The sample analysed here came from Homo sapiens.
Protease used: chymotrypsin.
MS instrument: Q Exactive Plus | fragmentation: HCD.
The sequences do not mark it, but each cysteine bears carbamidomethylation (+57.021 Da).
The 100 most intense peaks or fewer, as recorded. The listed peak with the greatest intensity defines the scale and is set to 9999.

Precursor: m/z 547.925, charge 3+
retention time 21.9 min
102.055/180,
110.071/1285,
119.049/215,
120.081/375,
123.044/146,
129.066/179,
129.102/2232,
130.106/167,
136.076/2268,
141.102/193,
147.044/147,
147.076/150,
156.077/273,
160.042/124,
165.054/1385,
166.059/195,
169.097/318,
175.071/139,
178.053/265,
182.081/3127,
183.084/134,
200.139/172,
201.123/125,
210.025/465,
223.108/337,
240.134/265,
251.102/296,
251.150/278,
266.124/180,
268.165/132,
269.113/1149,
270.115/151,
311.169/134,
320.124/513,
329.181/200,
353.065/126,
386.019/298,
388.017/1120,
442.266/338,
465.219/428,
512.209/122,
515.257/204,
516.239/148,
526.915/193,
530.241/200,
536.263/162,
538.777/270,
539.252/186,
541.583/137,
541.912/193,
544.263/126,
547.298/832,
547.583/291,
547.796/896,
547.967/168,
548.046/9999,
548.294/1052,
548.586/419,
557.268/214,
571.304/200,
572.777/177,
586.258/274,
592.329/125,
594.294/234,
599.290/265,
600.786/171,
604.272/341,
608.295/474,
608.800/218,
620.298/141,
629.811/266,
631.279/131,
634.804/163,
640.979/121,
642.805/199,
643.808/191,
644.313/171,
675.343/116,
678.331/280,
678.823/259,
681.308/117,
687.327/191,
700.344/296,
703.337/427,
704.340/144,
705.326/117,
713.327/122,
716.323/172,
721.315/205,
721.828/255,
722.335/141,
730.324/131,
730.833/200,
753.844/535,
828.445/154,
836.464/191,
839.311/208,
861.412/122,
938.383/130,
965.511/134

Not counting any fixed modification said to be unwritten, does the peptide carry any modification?
Modifications to report: none.

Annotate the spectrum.
imm E 102.055, imm Y 136.076, y1 182.081, y1 13C 183.084, b2 200.139, y2-H2O 251.102, y2 269.113, y2 13C 270.115, b3-H2O 311.169, b3 329.181, b4 442.266, b10 2+ 544.263, b5 571.304, b11 2+ 572.777, b12-H2O 2+ 599.290, b12 2+ 608.295, b12 2+ 13C 608.800, b13-H2O 2+ 634.804, b14-H2O 2+ 678.331, b14-NH3 2+ 678.823, b14 2+ 687.327, b6 700.344, b7 828.445

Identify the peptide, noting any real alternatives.
KAEIEEKGSDGAASSY
P(correct): 99%

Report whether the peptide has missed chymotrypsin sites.
None present.